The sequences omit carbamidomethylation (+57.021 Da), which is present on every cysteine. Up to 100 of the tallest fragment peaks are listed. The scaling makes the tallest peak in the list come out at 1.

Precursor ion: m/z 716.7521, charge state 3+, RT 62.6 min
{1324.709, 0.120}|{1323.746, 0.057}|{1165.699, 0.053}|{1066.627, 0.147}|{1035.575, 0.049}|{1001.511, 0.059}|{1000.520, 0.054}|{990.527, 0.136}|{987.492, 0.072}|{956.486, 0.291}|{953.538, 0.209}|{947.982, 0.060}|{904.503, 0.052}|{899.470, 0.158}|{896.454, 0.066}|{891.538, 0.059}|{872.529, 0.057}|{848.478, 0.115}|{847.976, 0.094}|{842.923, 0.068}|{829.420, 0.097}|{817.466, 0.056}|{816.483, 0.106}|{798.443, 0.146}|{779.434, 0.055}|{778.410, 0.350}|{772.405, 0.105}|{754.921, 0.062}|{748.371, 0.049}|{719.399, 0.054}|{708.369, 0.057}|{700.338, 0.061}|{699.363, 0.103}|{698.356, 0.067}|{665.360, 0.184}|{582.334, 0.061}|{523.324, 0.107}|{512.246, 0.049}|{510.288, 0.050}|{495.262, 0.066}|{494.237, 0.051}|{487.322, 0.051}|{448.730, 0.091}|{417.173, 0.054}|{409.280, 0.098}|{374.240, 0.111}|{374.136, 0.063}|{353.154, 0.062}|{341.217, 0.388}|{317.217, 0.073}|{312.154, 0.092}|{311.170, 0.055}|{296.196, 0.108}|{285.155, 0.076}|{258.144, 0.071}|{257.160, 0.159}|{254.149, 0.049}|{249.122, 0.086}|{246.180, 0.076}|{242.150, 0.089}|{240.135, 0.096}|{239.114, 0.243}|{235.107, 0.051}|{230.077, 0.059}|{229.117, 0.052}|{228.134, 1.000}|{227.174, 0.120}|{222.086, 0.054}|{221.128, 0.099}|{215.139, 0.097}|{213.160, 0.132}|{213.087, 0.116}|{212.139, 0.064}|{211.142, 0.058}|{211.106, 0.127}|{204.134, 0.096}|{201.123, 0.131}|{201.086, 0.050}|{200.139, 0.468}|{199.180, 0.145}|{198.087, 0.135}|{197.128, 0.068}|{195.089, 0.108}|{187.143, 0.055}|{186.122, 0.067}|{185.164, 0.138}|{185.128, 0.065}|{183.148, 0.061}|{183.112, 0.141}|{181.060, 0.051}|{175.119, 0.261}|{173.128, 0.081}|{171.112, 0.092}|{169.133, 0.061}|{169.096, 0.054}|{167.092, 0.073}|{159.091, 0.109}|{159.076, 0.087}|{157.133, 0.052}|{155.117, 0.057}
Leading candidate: LNLLVSANGTVLHSEILGAVK (prob. 0.99)
Modifications: none
Formula: C96H166N26O29
Calculated monoisotopic mass: 2147.2314 Da
Matched intensity: 34%
Backbone bonds with an ion: 15 of 20
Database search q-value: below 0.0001
Residues whose order the peaks leave open: L1-N2, G9-T10, S14-I16, V20-K21
Identified fragments: a2 (200.139), b2-NH3 (211.106), b2 (228.134), int(VSA-H2O) (240.135), int(LGA) (242.150), y2 (246.180), int(VSA) (258.144), y3 (317.217), b3 (341.217), y4 (374.240), y5 (487.322), y14(2+) (719.399), y15(2+) (754.921), y16(2+) (798.443), y8 (816.483), y17(2+) (847.976), y17(2+) 13C (848.478), y18(2+) (904.503), y9 (953.538), y10 (1066.627), y11 (1165.699), y13 (1323.746)

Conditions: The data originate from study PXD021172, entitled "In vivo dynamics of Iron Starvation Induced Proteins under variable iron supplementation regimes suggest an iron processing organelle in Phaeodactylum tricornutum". Origin (species): Phaeodactylum tricornutum. The sample: material: cells. Digestion: trypsin. Analysis was carried out on Q Exactive Plus.